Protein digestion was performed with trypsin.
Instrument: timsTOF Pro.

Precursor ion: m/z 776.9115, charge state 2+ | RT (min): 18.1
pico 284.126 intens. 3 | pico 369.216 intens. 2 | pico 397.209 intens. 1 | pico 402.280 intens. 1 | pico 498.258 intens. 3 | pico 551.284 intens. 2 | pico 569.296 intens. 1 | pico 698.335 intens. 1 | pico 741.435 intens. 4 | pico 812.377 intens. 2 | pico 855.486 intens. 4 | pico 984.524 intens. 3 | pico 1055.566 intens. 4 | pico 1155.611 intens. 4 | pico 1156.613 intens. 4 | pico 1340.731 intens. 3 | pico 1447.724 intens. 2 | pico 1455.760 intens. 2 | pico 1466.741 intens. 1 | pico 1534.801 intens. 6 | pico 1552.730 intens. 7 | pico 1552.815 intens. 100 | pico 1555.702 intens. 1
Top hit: PDALTAENPNQVKR
Confidence in the match: 99%
Alternatives: none in contention
Modified residues: none | Calculated monoisotopic mass: 1551.8005 Da | Precursor mass error: +5.1 ppm | Bond coverage: 9 of 13 | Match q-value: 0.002 | Precursor neutral mass: 1551.808 Da | Cleavage: one end was not made by the enzyme | Order not shown by the fragments: P9-Q11, V12-R14
Peak labels:
- b3, 284.126
- a4, 369.216
- b4, 397.209
- y3, 402.280
- b5, 498.258
- b6-H2O, 551.284
- b6, 569.296
- b7, 698.335
- y6, 741.435
- b8, 812.377
- y7, 855.486
- y8, 984.524
- y9, 1055.566
- y10, 1156.613
- y12, 1340.731
- y13, 1455.760
- parent, 1552.815